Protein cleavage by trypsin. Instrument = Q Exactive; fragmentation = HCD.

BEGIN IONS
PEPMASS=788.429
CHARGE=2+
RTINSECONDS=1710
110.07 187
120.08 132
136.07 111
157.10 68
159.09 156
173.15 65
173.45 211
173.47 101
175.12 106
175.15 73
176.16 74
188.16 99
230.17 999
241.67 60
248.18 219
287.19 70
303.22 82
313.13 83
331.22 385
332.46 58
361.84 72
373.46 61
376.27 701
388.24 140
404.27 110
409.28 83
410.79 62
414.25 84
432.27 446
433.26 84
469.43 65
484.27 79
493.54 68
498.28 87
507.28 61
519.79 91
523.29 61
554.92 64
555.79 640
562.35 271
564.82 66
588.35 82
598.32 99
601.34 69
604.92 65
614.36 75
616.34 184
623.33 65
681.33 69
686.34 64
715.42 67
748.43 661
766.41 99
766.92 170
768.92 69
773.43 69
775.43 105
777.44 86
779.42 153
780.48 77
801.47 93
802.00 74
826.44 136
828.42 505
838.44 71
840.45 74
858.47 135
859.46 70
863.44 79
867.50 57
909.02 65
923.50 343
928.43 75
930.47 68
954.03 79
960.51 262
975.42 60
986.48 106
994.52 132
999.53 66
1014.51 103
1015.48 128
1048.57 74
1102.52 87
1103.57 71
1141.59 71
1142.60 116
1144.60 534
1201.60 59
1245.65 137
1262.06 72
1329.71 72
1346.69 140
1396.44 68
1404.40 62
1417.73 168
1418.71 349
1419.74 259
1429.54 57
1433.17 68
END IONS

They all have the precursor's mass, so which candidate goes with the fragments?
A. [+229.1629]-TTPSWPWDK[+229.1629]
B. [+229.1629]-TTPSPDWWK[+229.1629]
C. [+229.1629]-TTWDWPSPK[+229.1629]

Choice B ([+229.1629]-TTPSPDWWK[+229.1629]).

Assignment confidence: secure, 98%
Peak identities:
- imm. W, 159.09
- intact tag, 230.17
- a1+, 303.22
- b1+, 331.22
- y1+, 376.27
- a2+, 404.27
- b2-H2O+, 414.25
- b2+, 432.27
- y2+, 562.35
- a4+, 588.35
- b4+, 616.34
- y8++, 623.33
- y3+, 748.43
- prec-H2O++, 779.42
- b6+, 828.42
- y5+, 960.51
- b7+, 1014.51
- y7+, 1144.60
- y8+, 1245.65